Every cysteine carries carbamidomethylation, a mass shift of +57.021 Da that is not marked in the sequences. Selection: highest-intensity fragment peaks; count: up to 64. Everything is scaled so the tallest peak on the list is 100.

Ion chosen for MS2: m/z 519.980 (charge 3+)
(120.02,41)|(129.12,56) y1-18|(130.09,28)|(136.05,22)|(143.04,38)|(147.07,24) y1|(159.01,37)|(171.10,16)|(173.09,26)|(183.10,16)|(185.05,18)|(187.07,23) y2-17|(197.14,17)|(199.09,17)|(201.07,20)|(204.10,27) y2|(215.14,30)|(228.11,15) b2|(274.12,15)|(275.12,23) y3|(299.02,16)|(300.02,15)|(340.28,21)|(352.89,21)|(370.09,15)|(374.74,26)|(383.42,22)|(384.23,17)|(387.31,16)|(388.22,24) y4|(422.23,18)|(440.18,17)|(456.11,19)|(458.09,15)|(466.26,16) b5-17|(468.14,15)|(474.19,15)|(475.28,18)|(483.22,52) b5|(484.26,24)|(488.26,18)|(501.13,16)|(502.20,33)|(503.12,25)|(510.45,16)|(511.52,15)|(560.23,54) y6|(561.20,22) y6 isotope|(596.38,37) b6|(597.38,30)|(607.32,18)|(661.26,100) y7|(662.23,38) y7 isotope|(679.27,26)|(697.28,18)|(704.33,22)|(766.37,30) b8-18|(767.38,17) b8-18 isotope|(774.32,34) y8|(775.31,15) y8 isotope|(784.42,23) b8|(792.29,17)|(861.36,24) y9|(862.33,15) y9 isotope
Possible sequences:
1. KVVGVLTSLTGDLAGK (confidence 0.99)
Modified residues: none
Intensity explained: 43%
Source protein: Arginine kinase (A0A913Y1U4)
Position in protein: 565-580
Taxon: Exaiptasia diaphana
Observed mass: 1556.918 Da
Peptide ends: one end was not made by the enzyme

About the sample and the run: The sample was prepared from Exaiptasia diaphana. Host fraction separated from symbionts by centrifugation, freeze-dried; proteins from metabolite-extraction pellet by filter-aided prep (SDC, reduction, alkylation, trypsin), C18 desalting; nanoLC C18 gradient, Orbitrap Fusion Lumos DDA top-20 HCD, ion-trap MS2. Protein cleavage by trypsin. The spectra come from Orbitrap Fusion Lumos, and fragmentation was by HCD. MS2 resolution: low (0.5 m/z tolerance).